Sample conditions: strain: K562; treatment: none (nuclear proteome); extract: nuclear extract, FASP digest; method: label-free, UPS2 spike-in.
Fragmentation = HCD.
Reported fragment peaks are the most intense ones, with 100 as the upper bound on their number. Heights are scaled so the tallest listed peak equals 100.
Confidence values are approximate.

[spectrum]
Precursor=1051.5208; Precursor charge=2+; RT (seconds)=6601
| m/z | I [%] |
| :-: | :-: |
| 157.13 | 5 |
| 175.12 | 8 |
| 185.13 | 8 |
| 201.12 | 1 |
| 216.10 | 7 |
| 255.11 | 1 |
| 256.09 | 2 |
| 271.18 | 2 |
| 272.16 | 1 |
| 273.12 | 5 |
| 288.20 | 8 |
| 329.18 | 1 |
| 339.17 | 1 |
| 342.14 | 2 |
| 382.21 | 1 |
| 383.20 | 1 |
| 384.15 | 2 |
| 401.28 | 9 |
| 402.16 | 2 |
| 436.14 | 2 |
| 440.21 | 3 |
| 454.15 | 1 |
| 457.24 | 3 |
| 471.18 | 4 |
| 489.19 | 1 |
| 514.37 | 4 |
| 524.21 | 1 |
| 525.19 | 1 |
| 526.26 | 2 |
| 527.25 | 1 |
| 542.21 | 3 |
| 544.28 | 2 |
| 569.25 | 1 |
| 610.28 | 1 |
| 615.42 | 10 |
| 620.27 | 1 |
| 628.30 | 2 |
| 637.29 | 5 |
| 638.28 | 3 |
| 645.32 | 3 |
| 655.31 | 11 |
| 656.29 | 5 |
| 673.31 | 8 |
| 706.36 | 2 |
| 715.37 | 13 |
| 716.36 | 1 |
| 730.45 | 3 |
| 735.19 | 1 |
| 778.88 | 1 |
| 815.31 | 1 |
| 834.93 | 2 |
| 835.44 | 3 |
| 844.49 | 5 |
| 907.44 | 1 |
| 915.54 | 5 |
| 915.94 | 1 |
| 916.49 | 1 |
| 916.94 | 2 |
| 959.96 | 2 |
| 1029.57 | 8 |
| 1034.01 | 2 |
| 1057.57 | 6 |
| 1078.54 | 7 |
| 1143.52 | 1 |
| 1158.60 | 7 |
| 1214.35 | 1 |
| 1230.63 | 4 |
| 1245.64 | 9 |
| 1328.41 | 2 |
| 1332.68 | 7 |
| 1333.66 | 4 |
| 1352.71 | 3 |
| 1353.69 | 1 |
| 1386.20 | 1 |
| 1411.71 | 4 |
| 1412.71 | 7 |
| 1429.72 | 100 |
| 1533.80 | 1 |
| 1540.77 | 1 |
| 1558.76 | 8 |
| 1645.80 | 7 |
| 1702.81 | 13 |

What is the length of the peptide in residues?
It has 20 residues.

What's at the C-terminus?
Arginine, i.e. R.

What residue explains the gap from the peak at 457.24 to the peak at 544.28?
The spacing of 87.04 matches serine (S), whose residue mass is 87.03.

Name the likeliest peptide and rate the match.
ALSQGSEPSSENANDTIILR, probability 99%

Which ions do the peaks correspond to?
a2: 157.13
y1: 175.12
b2: 185.13
internal-LS: 201.12
internal-SQ: 216.10
internal-SQG-H2O: 255.11
y2-NH3: 271.18
b3: 272.16
internal-SQG: 273.12
y2: 288.20
internal-LSQ: 329.18
b4-H2O: 382.21
b4-NH3: 383.20
y3: 401.28
internal-QGSE: 402.16
b5-NH3: 440.21
b5: 457.24
y4: 514.37
b6-H2O: 526.26
b6-NH3: 527.25
b6: 544.28
y5: 615.42
a7: 645.32
b7-H2O: 655.31
b7-NH3: 656.29
b7: 673.31
y13-H2O²⁺: 706.36
y13²⁺: 715.37
y6: 730.45
y7: 844.49
y17-NH3²⁺: 907.44
y8: 915.54
y17²⁺: 915.94
y9: 1029.57
y10: 1158.60
y11: 1245.64
y12: 1332.68
y13-H2O: 1411.71
y13-NH3: 1412.71
y13: 1429.72
y14-H2O: 1540.77
y14: 1558.76
y15: 1645.80
y16: 1702.81

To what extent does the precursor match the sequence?
A theoretical m/z of 1051.5216 puts the error at -0.8 ppm.

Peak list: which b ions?
b2, b3, b5, b6 and b7.

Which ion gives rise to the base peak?
What appears at m/z 1429.72 is y13, namely the last 13 residues (PSSENANDTIILR), charge 1+.

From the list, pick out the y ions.
y1, y2, y3, y4, y5, y6, y7, y8, y9, y10, y11, y12, y13, y14, y15, y16 and y17.